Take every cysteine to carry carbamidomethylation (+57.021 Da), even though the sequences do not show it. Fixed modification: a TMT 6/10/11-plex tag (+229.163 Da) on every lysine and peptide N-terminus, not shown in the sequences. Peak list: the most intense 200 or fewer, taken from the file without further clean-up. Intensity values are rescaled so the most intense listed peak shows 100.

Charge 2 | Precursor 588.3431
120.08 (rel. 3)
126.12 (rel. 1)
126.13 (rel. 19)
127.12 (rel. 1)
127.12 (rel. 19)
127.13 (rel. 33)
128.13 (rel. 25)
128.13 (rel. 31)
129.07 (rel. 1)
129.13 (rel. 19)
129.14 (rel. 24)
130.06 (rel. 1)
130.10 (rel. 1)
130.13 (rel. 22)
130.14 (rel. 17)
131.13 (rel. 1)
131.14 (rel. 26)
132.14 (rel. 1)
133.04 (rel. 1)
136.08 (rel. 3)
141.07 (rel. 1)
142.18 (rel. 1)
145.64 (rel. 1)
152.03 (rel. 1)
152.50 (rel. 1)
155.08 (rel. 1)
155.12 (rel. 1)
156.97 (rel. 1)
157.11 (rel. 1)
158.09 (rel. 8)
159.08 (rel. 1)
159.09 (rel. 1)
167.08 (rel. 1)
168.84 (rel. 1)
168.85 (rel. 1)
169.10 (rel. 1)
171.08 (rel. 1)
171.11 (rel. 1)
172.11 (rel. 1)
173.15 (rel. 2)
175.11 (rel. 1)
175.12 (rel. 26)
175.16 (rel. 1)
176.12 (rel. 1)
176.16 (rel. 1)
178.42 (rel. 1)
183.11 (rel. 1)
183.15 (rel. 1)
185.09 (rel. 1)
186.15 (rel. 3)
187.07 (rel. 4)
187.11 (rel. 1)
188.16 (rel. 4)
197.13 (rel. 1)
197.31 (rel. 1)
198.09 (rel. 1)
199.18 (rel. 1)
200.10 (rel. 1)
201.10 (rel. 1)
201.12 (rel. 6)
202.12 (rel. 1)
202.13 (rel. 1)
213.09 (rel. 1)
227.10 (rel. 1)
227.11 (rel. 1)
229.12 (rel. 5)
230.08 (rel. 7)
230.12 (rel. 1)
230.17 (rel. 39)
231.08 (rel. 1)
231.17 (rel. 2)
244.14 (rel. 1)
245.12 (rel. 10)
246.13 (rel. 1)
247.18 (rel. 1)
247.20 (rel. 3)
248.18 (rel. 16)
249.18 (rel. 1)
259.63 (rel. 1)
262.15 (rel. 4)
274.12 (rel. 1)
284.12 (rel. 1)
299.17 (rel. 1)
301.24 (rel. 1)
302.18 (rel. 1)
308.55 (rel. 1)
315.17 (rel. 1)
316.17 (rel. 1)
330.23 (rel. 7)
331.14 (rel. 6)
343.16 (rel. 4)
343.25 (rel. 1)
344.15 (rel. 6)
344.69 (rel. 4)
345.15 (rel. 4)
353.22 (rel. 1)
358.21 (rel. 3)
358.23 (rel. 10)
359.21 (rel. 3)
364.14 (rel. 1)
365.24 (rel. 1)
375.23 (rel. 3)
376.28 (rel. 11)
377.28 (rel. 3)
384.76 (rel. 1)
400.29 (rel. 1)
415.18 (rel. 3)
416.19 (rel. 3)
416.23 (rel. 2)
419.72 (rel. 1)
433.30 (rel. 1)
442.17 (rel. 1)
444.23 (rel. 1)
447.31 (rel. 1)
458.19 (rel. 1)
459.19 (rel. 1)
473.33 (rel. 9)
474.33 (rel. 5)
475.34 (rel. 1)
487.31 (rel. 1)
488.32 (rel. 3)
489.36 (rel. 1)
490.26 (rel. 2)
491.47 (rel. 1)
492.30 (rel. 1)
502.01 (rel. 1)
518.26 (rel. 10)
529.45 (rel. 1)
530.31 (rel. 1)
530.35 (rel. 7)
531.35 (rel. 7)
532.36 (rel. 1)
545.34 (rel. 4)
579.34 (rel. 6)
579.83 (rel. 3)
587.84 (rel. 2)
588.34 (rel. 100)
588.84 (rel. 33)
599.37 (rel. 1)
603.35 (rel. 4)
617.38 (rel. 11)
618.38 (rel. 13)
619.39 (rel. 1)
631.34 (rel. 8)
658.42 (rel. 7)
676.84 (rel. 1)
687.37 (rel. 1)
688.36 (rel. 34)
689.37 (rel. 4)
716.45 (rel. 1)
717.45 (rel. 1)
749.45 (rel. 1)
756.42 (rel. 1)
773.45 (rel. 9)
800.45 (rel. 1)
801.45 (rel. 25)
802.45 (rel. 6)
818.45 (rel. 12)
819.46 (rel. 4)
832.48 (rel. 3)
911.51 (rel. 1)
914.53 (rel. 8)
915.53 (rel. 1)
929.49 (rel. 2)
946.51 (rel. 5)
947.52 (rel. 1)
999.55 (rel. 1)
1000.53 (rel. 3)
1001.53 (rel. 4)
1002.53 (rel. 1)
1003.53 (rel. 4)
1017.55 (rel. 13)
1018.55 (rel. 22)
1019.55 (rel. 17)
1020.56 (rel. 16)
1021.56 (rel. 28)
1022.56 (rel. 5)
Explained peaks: reporter ion = 126.12 | reporter ion = 126.13 | reporter ion = 127.12 | reporter ion = 127.12 | reporter ion = 127.13 | reporter ion = 128.13 | reporter ion = 128.13 | reporter ion = 129.13 | reporter ion = 129.14 | reporter ion = 130.13 | reporter ion = 130.14 | reporter ion = 131.13 | reporter ion = 131.14 | reporter ion+i = 132.14 | imm(C(cam)) = 133.04 | y(1)-18 = 157.11 | y(1)-17 = 158.09 | y(1) = 175.12 | y(1)+i = 176.12 | intact tag = 230.17 | intact tag+i = 231.17 | y(2)-18 = 244.14 | y(2)-17 = 245.12 | y(2)-17+i = 246.13 | y(2) = 262.15 | a(1) = 330.23 | int CLG = 331.14 | y(3)-17 = 358.21 | b(1) = 358.23 | y(3) = 375.23 | int CLGL = 444.23 | y(4) = 488.32 | a(2) = 490.26 | b(2) = 518.26 | y(5) = 545.34 | parent-18^2 = 579.34 | parent-17^2 = 579.83 | parent^2 = 588.34 | parent^2+i = 588.84 | a(3) = 603.35 | b(3) = 631.34 | y(6) = 658.42 | b(4) = 688.36 | b(4)+i = 689.37 | a(5) = 773.45 | y(7)-18 = 800.45 | b(5) = 801.45 | b(5)+i = 802.45 | y(7) = 818.45 | y(7)+i = 819.46 | b(6) = 914.53 | b(6)+i = 915.53
Proposed peptide: QCLGLLSR
Estimated confidence: secure, 99%
Alternatives: none close
Modifications: only the fixed ones | Calculated monoisotopic mass: 1174.6695 Da | From protein: Nuclear pore complex protein Nup205 (NUP205, Q92621) | Location: 1714-1721 | Order not shown by the fragments: none

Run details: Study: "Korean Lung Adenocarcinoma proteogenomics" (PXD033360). Derived from Homo sapiens. Recorded for this sample: material: lung tissue; clinical group: never-smoker lung adenocarcinoma without EGFR or ALK alteration; extract: tryptic peptides, high-pH reversed-phase fraction, global proteome; fraction: 10. The digest was prepared with trypsin. Peptides were fragmented with HCD and the spectra were recorded on Q Exactive.